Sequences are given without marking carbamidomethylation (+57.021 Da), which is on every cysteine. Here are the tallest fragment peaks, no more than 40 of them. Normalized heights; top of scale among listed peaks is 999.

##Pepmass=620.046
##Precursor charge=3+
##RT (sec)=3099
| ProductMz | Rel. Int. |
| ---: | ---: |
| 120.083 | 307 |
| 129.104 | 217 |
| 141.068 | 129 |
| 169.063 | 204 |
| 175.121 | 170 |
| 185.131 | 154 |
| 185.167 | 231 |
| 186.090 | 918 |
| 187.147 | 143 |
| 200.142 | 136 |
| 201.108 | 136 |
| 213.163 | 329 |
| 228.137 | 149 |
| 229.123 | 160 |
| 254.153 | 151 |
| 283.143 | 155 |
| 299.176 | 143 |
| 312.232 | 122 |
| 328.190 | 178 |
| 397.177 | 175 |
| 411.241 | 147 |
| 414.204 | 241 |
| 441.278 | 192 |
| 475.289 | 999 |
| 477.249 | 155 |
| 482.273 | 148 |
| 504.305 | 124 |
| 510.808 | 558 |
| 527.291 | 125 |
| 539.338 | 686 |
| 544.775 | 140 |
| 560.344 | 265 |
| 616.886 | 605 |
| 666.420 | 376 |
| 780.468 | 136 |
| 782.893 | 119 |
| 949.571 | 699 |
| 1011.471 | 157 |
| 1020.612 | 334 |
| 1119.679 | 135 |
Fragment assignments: b2-NH3 169.063 | y1 175.121 | internal LV-CO 185.167 | b2 186.090 | internal AK 200.142 | internal LV 213.163 | internal NL 228.137 | internal LD 229.123 | internal APN 283.143 | b3 299.176 | internal VLV 312.232 | internal DLV 328.190 | b4-NH3 397.177 | internal PNAK 411.241 | b4 414.204 | internal LDLV 441.278 | y9^2 475.289 | y10^2 510.808 | b5 527.291 | y5 539.338 | y11^2 560.344 | y12^2 616.886 | y13^2 666.420 | y9 949.571 | y10 1020.612 | y11 1119.679
Sequence: ANLDLVLVAPNAKPPVAR
Chance of being right: 99%
Other contenders: n/a
Mods: none
Explained intensity: 79%
Bond coverage: 10 of 17
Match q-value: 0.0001
Protein's organism: Brochothrix thermosphacta
Order not shown by the fragments: A1-N2, P10-K13, P14-A17

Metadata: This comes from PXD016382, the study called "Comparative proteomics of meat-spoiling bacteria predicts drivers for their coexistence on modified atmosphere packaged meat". Sample conditions: material: bacterial cells; medium: meat simulation medium; time: exponential growth phase. The proteins had been digested by trypsin. MS instrument: Q Exactive HF-X | fragmentation: HCD.